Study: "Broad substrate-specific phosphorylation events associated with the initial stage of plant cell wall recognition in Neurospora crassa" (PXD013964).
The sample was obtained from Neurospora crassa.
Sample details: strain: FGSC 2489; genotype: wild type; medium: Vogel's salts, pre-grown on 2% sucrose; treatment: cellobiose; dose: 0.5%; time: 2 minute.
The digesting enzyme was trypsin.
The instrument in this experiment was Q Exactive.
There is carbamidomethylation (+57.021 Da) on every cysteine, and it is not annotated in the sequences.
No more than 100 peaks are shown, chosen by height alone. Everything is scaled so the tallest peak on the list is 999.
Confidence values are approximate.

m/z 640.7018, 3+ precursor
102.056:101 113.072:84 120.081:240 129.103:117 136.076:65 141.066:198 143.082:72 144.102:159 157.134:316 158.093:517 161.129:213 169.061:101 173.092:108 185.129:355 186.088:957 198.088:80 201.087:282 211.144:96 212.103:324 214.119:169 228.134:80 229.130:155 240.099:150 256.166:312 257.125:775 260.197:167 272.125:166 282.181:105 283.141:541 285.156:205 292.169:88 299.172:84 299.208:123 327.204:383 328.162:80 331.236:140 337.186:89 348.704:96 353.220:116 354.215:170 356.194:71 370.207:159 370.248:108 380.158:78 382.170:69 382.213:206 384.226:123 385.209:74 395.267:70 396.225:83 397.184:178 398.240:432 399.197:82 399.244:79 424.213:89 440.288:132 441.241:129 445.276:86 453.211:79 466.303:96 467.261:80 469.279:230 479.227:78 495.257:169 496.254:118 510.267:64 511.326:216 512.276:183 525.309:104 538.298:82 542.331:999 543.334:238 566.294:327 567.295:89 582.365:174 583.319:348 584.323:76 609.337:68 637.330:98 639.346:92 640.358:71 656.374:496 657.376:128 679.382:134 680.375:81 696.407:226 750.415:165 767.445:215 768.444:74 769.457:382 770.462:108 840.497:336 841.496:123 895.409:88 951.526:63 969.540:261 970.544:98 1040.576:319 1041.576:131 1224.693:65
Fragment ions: none made
Proposed peptide: unassigned
Neutral mass: 1919.084 Da